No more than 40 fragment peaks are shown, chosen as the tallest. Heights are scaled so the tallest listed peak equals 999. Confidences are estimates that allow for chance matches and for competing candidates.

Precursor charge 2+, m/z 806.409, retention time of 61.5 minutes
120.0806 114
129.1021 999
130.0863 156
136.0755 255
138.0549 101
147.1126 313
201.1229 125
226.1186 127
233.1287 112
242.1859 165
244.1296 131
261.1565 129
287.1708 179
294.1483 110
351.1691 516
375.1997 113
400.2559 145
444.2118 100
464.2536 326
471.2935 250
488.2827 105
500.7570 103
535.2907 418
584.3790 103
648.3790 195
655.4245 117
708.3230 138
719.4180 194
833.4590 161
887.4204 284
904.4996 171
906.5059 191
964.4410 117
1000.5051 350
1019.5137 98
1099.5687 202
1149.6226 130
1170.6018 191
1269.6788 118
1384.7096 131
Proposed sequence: LSLKC[Trioxidation]DANALALGM[Oxidation]K, probability 80%
Neutral mass: 1610.803 Da
Peak assignments:
129.1021	y1-H2O
130.0863	y1-NH3
147.1126	y1
201.1229	b2
287.1708	y3-CH4SO
294.1483	y2
351.1691	y3
400.2559	y4-CH4SO
464.2536	y4
471.2935	y5-CH4SO
535.2907	y5
584.3790	y6-CH4SO
648.3790	y6
708.3230	b6
719.4180	y7
833.4590	y8
904.4996	y9
964.4410	b9
1019.5137	y10

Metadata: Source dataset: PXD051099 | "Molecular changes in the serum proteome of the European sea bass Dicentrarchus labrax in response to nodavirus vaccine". The sample was sourced from Dicentrarchus labrax. Experimental condition: material: blood serum. Proteolysis was carried out with trypsin. The data come from Orbitrap Exploris 480.